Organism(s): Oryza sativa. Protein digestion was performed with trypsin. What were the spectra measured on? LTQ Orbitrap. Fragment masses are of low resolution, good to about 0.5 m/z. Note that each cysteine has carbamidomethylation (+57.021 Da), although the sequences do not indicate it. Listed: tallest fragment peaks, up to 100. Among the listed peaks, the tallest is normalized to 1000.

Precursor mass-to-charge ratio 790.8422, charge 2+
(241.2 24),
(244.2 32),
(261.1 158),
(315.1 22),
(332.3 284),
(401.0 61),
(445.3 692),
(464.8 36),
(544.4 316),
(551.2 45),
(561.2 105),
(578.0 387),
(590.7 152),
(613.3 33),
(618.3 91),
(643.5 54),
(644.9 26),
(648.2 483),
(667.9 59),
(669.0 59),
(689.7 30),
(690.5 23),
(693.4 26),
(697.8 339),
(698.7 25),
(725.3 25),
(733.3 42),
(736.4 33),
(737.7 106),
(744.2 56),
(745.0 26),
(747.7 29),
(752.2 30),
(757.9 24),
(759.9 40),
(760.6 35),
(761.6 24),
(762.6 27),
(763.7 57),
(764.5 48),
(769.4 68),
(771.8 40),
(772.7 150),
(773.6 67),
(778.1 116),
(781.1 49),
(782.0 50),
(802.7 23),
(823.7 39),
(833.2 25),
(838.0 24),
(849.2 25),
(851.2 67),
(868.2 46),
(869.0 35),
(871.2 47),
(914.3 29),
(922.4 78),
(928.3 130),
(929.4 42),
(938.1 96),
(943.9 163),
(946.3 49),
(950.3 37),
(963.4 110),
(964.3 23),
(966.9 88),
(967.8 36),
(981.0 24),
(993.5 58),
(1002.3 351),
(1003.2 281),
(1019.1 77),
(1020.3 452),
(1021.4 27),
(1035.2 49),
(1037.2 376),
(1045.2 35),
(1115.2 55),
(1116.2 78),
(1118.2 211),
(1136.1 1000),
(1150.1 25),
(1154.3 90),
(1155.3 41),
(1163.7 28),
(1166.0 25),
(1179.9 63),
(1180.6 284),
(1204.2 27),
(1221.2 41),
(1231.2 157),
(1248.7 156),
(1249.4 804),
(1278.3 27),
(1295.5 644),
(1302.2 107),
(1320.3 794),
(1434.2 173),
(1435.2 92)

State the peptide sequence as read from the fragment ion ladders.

Since the precursor at m/z 790.8422 has charge 2+, its neutral mass is 1579.670 Da.

The y ladder begins at 19.018 (water plus a proton) and is read from the C-terminus:
y2 261.1: +242.1 = a gap, perhaps E + L/I, or K/Q + N
y3 332.3: +71.2 = A
y4 445.3: +113.0 = L/I
y5 544.4: +99.1 = V
y6 643.5: +99.1 = V
y8 963.4: +319.9 = maybe C(+57.02) + C(+57.02)
y9 1020.3: +56.9 = G
y10 1180.6: +160.3 = C(+57.02)
y11 1295.5: +114.9 = D
Between the last y ion and the whole peptide (MH+): 285.2 = a gap, perhaps E + R, or V + W

b ions in order from the N-terminus, measured from a proton (1.007):
b? 401.0: +400.0 = a gap of unknown composition
b? 561.2: +160.2 = C(+57.02)
b? 618.3: +57.1 = G
b? 778.1: +159.8 = C(+57.02)
b? 938.1: +160.0 = C(+57.02)
b? 1037.2: +99.1 = V
b? 1136.1: +98.9 = V
b? 1249.4: +113.3 = L/I
b? 1320.3: +70.9 = A
b? 1434.2: +113.9 = N
Step from the final b ion to the whole peptide (MH+ - H2O): 128.5 = K/Q

Combined: {285.2}DCGCCVVLAN(K/Q). These steps give only the mass of each gap. Leu and Ile weigh the same, so both are written L.

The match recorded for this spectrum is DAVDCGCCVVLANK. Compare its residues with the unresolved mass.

DAV accounts for the 285.2 gap (calc. 285.132).
The whole peptide comes to 1579.679 Da, against 1579.670 measured.

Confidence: confident, 99%
Peak assignments: 261.1 y2 | 315.1 y3-NH3 | 332.3 y3 | 401.0 b4 | 445.3 y4 | 544.4 y5 | 561.2 b5 | 590.7 y10++ | 618.3 b6 | 643.5 y6 | 648.2 y11++ | 697.8 y12++ | 778.1 b7 | 938.1 b8 | 946.3 y8-NH3 | 963.4 y8 | 964.3 y8 iso1 | 1020.3 y9 | 1021.4 y9 iso1 | 1037.2 b9 | 1118.2 b10-H2O | 1136.1 b10 | 1180.6 y10 | 1231.2 b11-H2O | 1249.4 b11 | 1278.3 y11-NH3 | 1295.5 y11 | 1320.3 b12 | 1434.2 b13 | 1435.2 b13 iso1